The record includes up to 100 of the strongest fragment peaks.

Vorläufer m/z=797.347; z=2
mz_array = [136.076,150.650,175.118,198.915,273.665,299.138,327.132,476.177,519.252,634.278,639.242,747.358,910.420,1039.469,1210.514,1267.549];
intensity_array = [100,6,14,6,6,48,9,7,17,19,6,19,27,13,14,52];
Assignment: YYGGNEYIDQSER (very strong, 99%)
Modified residues: none | Chemical formula: C69H96N18O26 | Intensity explained: 91% | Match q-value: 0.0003 | Source protein: Serine hydroxymethyltransferase (LOC112290357, A0A2K1JKC8) | Taxon: Physcomitrium patens | Order taken from the database: G4-N5, Q10-E12
Fragment ions: 136.076: imm. Y, 175.118: y1, 299.138: a2, 327.132: b2, 519.252: y4, 634.278: y5, 747.358: y6, 910.420: y7, 1039.469: y8, 1210.514: y10, 1267.549: y11

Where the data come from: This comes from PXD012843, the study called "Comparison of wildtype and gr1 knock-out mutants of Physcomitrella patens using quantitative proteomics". Species sampled: Physcomitrium patens. The study asks how loss of the plastid/mitochondrial glutathione reductase GR1 affects the moss proteome and redox balance. Wild-type background (redox sensor line) and gr1 knockout protonema were metabolically labelled with 15N and mixed, under low light or after 1 h of high light, with one label swap per light condition. Conditions of this sample: material: protonema; treatment: high light; time: 1 h; mixed genotypes: wild type background (plastid roGFP2 sensor line) and gr1 knockout. Proteins were cut into peptides with trypsin. Acquisition: HCD on Q Exactive.